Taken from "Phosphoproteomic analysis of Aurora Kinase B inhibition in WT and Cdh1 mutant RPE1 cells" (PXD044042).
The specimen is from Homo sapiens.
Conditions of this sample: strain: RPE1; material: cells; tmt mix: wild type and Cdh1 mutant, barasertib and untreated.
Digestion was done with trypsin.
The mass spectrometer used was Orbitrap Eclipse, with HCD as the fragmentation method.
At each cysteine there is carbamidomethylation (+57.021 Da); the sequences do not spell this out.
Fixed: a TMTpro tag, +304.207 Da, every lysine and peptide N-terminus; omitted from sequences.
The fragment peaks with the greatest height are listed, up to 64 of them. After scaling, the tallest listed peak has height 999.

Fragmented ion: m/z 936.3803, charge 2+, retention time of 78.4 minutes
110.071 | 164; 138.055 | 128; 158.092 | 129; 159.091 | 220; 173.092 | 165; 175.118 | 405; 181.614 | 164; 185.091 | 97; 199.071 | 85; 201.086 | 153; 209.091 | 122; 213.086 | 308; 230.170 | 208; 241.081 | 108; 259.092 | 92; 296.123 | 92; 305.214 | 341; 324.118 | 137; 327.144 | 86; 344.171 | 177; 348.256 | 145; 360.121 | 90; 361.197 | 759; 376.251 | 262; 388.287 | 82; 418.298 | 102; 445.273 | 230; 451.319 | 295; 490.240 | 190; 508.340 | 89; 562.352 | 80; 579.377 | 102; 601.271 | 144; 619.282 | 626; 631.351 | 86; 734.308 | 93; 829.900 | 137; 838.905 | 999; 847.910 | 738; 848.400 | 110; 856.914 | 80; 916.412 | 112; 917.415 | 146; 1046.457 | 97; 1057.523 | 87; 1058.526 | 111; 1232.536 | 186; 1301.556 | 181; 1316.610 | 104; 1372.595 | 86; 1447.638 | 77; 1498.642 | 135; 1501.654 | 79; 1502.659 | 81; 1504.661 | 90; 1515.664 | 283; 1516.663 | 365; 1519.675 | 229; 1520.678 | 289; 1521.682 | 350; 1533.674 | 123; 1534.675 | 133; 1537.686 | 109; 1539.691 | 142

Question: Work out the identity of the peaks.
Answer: 158.092 y_1-NH3, 159.091 immonium W, 175.118 y_1, 305.214 cleaved tag, 344.171 y_2-NH3, 348.256 a_1, 361.197 y_2, 376.251 b_1, 445.273 b_2-H3PO4, 490.240 y_3, 601.271 y_4-H2O, 619.282 y_4, 631.351 b_3-H3PO4, 734.308 y_5, 916.412 y_7-H3PO4

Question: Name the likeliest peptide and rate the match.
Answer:
#1 AS(ph)WES(ph)LDEEWR (99%)

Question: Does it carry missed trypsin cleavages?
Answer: No.

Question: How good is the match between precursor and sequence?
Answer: The calculated m/z comes out at 936.3823, for an error of -2.1 ppm.

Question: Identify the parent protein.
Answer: Cdc42 effector protein 1 (CDC42EP1, Q00587), residues 349 to 359.

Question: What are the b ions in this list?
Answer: b1.